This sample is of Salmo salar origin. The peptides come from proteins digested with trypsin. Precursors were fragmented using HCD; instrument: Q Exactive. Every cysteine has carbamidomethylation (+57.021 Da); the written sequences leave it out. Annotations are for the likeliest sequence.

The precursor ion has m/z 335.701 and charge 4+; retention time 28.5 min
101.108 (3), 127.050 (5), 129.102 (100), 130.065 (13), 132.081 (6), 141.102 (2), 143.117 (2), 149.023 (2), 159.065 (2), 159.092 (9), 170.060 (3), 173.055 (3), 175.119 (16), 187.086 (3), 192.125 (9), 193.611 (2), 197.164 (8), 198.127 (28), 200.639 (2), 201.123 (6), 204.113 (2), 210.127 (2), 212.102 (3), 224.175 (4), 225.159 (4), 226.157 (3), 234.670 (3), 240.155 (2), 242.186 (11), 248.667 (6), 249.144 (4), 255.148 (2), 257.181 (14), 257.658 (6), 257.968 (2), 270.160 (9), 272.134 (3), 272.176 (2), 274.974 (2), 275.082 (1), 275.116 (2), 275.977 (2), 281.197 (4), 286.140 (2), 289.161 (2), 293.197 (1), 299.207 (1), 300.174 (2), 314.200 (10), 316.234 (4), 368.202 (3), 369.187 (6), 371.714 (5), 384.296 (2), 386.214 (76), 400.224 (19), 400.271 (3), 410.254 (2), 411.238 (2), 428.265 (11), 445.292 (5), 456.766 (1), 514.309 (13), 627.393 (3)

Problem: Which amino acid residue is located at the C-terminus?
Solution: It is arginine (R).

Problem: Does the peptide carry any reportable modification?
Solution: No, there is none to report.

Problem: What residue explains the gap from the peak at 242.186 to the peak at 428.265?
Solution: Gap of 186.079 observed, consistent with residue mass 186.079 for tryptophan (W).

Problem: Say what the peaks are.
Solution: {"175.12": "y1 +R", "289.16": "y2 +N", "386.21": "y3 +P", "193.61": "y3++", "514.31": "y4 +K", "257.66": "y4++", "627.39": "y5 +L", "314.20": "y5++", "371.71": "y6++ +D", "400.22": "y7++ +G", "456.77": "y8++ +I", "242.19": "b2 +KI", "428.27": "b3 +W", "272.13": "y2-NH3", "368.20": "y3-H2O", "369.19": "y3-NH3", "249.14": "y4-NH3++", "224.18": "b2-H2O", "225.16": "b2-NH3", "410.25": "b3-H2O", "411.24": "b3-NH3", "101.11": "a1", "400.27": "a3", "173.06": "internal GD", "212.10": "internal PN", "286.14": "internal IGD", "159.09": "Imm-W"}

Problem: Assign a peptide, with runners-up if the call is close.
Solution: KIWIGDLKPNR
ID confidence: near certain, 99%

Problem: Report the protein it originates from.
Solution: Beta-2-glycoprotein 1 (LOC106585643, A0A1S3PIP9), residues 281 to 291; number of other genes with the same peptide: 1.